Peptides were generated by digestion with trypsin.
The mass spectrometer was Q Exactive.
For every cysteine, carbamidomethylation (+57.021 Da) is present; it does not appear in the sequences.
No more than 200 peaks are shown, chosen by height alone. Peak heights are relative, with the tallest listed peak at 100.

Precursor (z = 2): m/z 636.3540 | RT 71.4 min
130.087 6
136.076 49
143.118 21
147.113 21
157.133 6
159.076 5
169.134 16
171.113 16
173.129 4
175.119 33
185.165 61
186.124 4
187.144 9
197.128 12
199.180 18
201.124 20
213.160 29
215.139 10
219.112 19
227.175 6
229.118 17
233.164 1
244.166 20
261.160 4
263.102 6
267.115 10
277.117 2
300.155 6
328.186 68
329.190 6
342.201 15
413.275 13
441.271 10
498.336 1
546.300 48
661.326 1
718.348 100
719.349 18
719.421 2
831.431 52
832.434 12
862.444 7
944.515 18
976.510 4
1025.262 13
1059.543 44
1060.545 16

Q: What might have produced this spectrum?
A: VLDLIGDGLSNR (confidence 0.99)

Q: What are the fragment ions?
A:
ion	m/z
y1+	175.119
y5+	546.300
y6+	661.326
y7+	718.348
y8+	831.431
y9+	944.515
y10+	1059.543
b2+	213.160
b3+	328.186
b4+	441.271
a2+	185.165
a4+	413.275
IG-CO internal	143.118
IG internal	171.113
LS-CO internal	173.129
LI-CO internal	199.180
LS internal	201.124
LI internal	227.175
LD internal	229.118
LDL internal	342.201
b3+ M+1	329.190
y7+ M+1	719.349
y8+ M+1	832.434
y10+ M+1	1060.545

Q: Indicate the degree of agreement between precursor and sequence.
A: Error in ppm: +4.2 (calculated m/z 636.3513).

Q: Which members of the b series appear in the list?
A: b2, b3 and b4.